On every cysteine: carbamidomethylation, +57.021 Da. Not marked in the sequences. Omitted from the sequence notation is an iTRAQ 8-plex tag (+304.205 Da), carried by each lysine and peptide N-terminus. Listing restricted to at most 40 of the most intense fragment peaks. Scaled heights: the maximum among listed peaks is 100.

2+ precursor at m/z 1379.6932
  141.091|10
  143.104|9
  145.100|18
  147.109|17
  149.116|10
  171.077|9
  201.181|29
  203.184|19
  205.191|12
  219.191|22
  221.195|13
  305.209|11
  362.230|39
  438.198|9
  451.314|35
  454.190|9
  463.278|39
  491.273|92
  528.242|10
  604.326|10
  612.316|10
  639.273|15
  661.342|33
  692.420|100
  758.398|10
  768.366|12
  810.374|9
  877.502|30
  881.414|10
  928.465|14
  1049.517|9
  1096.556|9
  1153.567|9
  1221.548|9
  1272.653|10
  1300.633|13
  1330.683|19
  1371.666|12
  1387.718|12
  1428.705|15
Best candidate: GEP[+15.9949]GPP[+15.9949]GPAGFAGPP[+15.9949]GADGQP[+15.9949]GAK
Est. probability: 70%
Observed mass: 2757.372 Da
Assignments:
| m/z | ion |
|---|---|
| 451.314 | y1 |
| 692.420 | y4 |
| 877.502 | y6 |
| 1330.683 | y11 |
| 1387.718 | y12 |
| 1049.517 | y20²⁺ |
| 362.230 | b1 |
| 491.273 | b2 |
| 604.326 | b3 |
| 661.342 | b4 |
| 758.398 | b5 |
| 928.465 | b7 |
| 1096.556 | b9 |
| 1153.567 | b10 |
| 1300.633 | b11 |
| 1371.666 | b12 |
| 1428.705 | b13 |
| 463.278 | a2 |
| 1272.653 | a11 |
| 171.077 | internal P[+15.9949]G |
| 438.198 | internal P[+15.9949]GPP[+15.9949]G |
| 454.190 | internal PP[+15.9949]GAD |
| 305.209 | cleaved tag |

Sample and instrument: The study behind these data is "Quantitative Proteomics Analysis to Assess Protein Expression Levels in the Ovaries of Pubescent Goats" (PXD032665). Organism: Capra hircus. Sample details: strain: Anhui white goat; material: ovary; itraq mix: prepubertal and pubertal ovaries. enzyme=trypsin. Acquisition instrument: Q Exactive HF.